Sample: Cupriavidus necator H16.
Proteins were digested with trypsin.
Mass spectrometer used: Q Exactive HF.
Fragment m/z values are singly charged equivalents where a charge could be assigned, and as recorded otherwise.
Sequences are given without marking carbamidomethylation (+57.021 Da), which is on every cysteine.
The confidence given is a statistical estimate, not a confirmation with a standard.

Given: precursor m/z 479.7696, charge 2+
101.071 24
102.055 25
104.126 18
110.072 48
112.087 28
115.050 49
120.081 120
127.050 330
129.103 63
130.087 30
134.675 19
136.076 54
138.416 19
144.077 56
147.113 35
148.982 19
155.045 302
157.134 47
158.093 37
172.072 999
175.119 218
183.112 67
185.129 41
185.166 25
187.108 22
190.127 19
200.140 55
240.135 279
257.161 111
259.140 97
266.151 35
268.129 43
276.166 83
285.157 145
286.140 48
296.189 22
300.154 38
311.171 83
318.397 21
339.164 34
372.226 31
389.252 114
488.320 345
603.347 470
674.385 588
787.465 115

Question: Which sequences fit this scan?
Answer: GNIADVITR [0.99]

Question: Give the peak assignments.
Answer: imm R-NH3 at 112.087 | a2 at 144.077 | b2-NH3 at 155.045 | IA-CO internal at 157.134 | y1-NH3 at 158.093 | b2 at 172.072 | y1 at 175.119 | IA internal at 185.129 | a3 at 257.161 | y2-NH3 at 259.140 | b3-NH3 at 268.129 | y2 at 276.166 | b3 at 285.157 | ADV internal at 286.140 | IAD internal at 300.154 | b4-NH3 at 339.164 | y3-NH3 at 372.226 | y3 at 389.252 | y4 at 488.320 | y5 at 603.347 | y6 at 674.385 | y7 at 787.465

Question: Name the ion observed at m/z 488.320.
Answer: For m/z 488.320, the assignment is y4: the last 4 residues (VITR), charge 1+.